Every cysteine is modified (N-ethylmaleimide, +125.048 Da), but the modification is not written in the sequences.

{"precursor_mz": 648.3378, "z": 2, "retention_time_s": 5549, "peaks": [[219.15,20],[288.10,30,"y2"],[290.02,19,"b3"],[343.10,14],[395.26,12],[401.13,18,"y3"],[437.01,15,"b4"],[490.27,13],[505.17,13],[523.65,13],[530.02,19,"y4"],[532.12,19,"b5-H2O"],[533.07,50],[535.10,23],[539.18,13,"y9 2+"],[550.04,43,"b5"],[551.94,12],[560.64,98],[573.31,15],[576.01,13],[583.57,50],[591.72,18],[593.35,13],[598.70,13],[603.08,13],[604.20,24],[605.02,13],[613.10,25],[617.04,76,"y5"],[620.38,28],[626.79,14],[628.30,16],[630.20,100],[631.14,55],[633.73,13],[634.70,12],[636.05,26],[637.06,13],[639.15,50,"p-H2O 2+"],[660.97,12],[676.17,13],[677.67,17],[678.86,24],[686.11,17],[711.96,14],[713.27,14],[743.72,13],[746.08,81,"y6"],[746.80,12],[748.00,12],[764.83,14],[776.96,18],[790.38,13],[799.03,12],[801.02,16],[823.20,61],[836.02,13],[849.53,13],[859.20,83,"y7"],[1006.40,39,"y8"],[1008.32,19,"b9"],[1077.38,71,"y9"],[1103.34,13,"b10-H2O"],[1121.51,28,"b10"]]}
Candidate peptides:
- SMAFLESELLR [99%]
Mods: none
Precursor error: +1.5 ppm
Cleavages seen: 9 of 10
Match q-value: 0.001
Measured neutral mass: 1294.661 Da
Cleavage: one end was not made by the enzyme
Stretches of unproven order: S1-M2

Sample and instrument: For digestion, trypsin was used. Spectra were acquired by CID fragmentation; the instrument was Orbitrap Fusion Lumos. Fragments were measured at unit resolution, so match them within 0.5 m/z.